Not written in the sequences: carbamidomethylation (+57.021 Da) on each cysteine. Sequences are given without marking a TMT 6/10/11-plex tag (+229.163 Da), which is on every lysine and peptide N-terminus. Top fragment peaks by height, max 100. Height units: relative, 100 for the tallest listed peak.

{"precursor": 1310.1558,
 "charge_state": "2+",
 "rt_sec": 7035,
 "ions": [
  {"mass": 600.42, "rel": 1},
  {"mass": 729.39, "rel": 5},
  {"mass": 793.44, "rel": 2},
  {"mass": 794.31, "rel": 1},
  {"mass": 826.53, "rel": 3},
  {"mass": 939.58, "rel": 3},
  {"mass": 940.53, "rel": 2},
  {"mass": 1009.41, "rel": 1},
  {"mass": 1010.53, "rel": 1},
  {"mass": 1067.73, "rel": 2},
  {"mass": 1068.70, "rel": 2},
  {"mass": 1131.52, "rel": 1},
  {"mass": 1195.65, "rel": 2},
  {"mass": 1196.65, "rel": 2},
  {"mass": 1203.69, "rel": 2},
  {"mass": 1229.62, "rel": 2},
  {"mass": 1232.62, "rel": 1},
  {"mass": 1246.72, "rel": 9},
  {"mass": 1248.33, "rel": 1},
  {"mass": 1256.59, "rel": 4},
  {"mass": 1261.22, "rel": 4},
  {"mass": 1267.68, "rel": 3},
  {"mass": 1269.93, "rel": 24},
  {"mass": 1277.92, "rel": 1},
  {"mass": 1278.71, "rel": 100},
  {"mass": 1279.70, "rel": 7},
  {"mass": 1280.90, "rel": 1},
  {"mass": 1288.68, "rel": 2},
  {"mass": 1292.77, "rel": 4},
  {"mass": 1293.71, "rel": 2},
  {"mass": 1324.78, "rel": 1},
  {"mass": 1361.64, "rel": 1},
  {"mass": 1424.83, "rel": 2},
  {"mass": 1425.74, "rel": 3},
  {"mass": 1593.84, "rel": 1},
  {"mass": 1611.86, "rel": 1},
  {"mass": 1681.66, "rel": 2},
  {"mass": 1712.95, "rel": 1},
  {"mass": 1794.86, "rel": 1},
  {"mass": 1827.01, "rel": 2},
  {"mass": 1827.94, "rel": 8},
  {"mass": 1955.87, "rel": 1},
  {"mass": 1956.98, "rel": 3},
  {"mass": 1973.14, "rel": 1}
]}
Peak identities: 793.44 (y7), 826.53 (b5), 939.58 (b6 +I), 1067.73 (b7 +Q), 1424.83 (b10 +QQT), 1827.01 (b13 +WTD), 794.31 (y7 M+1), 940.53 (b6 M+1)
Proposed peptides: {"LLQNQIQQQTWTDEGTPSM[Oxidation]R": "90%"}
Calculated monoisotopic mass: 2618.2962 Da | Mass error: +0.3 ppm | From protein: Leucyl-cystinyl aminopeptidase (Lnpep, Q8C129) | Protein positions: 798-817 | Protein's organism: Mus musculus | Order taken from the database: L1-Q5, Q8-T10, W11-D13, E14-R20

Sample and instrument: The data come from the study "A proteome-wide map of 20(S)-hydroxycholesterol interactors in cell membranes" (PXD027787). The sample was taken from Mus musculus. enzyme=trypsin. Precursor fragmentation: CID. Expect fragment mass errors of up to 0.5 m/z.